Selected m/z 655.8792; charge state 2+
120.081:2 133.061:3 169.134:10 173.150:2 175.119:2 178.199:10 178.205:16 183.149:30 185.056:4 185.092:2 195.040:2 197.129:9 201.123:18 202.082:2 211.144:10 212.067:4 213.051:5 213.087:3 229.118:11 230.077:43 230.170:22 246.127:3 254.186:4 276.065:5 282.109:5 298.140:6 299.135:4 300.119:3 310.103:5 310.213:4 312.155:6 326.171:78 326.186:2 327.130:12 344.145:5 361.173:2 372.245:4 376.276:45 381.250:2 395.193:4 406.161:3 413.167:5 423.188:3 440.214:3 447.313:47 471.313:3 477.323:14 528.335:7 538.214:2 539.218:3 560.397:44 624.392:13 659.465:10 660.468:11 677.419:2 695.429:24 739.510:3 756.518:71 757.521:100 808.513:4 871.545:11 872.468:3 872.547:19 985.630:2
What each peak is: 202.082 a2+ | 212.067 b2-H2O+ | 213.051 b2-NH3+ | 230.077 b2+ | 230.170 tag ion | 299.135 a3+ | 310.103 b3-NH3+ | 310.213 int(PVL) | 312.155 int(DPV) | 326.171 int(PLD) | 327.130 b3+ | 376.276 y1+ | 381.250 int(PVLA) | 423.188 b4-NH3+ | 440.214 b4+ | 447.313 y2+ | 538.214 b5-NH3+ | 560.397 y3+ | 659.465 y4+ | 756.518 y5+ | 871.545 y6+
Matches:
* DNPLDPVLAK[+229.1629]	99%
Modified residues: a TMT 6/10/11-plex tag on K10 | Matched intensity: 52% | Bonds covered: 8 of 9 | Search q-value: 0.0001 | Protein: Leucine-rich repeat-containing protein 59 (Lrrc59, Q922Q8) | Position in protein: 117-126 | Order not shown by the fragments: D1-N2

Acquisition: This one is from Mus musculus. The digestion used trypsin. Setup: Orbitrap Fusion Lumos, HCD.